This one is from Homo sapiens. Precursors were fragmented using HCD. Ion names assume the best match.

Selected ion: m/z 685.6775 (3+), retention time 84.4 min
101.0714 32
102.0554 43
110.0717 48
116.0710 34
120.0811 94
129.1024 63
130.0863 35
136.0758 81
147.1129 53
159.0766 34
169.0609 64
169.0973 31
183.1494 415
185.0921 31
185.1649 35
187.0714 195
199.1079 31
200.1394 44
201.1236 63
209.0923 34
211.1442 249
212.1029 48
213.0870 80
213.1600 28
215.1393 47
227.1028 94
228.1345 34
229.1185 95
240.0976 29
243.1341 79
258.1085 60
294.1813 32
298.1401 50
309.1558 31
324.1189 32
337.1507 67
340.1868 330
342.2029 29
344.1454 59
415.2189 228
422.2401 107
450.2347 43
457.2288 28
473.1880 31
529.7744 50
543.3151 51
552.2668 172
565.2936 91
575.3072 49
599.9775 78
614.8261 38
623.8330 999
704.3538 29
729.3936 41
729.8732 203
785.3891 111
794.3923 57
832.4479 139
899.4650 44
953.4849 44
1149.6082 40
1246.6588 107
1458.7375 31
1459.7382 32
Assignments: 102.0554: a1, 110.0717: H immonium, 159.0766: a2, 169.0609: b2-18, 169.0973: internal-AP, 183.1494: internal-PI-28, 185.0921: internal-PD-28, 187.0714: b2, 199.1079: internal-EP-28, 209.0923: internal-EP-18, 211.1442: internal-PI, 213.0870: internal-PD, 215.1393: internal-IE-28, 227.1028: internal-EP, 240.0976: b3-18, 243.1341: internal-IE, 258.1085: b3, 294.1813: internal-PPV, 298.1401: internal-PEA, 337.1507: b4-18, 340.1868: internal-PIE, 415.2189: y4, 450.2347: b5-18, 543.3151: y5, 552.2668: internal-PIEPD, 575.3072: y10^2, 599.9775: y16^3, 614.8261: y11-18^2, 623.8330: y11^2, 704.3538: internal-PPVSHW, 729.3936: y6, 729.8732: y13^2, 785.3891: y14-18^2, 794.3923: y14^2, 899.4650: y16^2, 953.4849: y8, 1149.6082: y10, 1246.6588: y11, 1458.7375: y13, 1459.7382: y13 iso1
Leading candidate: EGAPIEPDPPVSHWKPEAV
Estimated probability: 99%
Mods: none; Calculated mass: 2054.0109 Da; Error: -0.1 ppm; Share of listed intensity explained: 77%; Bond coverage: 10 of 18; Observed mass: 2054.011 Da